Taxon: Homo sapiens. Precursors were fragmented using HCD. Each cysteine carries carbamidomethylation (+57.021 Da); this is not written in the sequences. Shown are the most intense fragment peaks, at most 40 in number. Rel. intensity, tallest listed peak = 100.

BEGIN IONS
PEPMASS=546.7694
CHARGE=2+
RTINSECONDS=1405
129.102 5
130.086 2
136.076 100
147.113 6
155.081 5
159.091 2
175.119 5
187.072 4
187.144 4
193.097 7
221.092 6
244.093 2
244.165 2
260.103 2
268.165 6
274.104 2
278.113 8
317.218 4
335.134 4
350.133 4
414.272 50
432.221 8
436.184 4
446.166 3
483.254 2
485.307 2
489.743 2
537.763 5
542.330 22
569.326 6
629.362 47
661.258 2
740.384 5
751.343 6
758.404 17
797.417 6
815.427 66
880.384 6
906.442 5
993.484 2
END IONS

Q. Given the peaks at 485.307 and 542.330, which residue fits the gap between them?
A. With a residue mass of 57.021, glycine (G) matches the gap of 57.023.

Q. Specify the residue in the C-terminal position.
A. Lysine (K).

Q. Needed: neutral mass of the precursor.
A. First m/z − 1.00728, then × 2: 1091.524 Da.

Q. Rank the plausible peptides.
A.
1. GGYGESGAPGIK - high, 99%

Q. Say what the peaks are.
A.
- 129.102: y1-H2O
- 130.086: y1-NH3
- 136.076: imm Y
- 147.113: y1
- 155.081: internal PG
- 187.072: internal GE
- 193.097: internal GY-CO
- 221.092: internal GY
- 260.103: b3-H2O
- 268.165: internal PGI
- 274.104: internal GES
- 278.113: b3
- 317.218: y3
- 335.134: b4
- 350.133: internal YGE
- 414.272: y4
- 446.166: b5-H2O
- 485.307: y5
- 489.743: y10 2+
- 537.763: parent-H2O 2+
- 542.330: y6
- 629.362: y7
- 661.258: b8-H2O
- 758.404: y8
- 797.417: y9-H2O
- 815.427: y9